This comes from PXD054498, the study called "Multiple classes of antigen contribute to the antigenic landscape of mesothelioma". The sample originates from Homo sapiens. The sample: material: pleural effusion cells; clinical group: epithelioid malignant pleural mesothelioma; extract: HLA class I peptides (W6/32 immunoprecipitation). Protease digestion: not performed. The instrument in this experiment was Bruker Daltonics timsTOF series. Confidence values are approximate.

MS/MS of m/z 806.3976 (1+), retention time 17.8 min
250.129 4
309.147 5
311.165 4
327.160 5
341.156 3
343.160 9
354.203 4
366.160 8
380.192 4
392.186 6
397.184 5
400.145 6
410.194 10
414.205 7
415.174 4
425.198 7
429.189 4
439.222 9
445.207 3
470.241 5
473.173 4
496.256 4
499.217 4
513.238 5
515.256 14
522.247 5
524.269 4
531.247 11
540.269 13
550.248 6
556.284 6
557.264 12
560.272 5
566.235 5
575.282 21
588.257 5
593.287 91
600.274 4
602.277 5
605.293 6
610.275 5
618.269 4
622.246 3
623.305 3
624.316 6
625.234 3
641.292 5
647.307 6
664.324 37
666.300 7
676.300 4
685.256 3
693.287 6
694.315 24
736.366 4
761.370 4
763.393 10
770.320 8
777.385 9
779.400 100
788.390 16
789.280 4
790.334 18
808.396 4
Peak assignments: y4 (425.198), y6 +PA (593.287), y7 +A (664.324), b4 (311.165), b6 +AG (439.222), b7 +T (540.269), y6-H2O (575.282), b7-H2O (522.247), b8-H2O (623.305), parent-H2O (788.390), internal PAGT (327.160)
Putative peptide: AAAPAGTTF
How sure: secure, 98%
Modifications: none
Monoisotopic mass: 805.3970 Da
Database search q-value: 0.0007
Source protein: RNA-binding protein 38 (RBM38, Q9H0Z9)
Position in protein: 217-225
Measured neutral mass: 805.390 Da
Residues the ladder does not order: T8-F9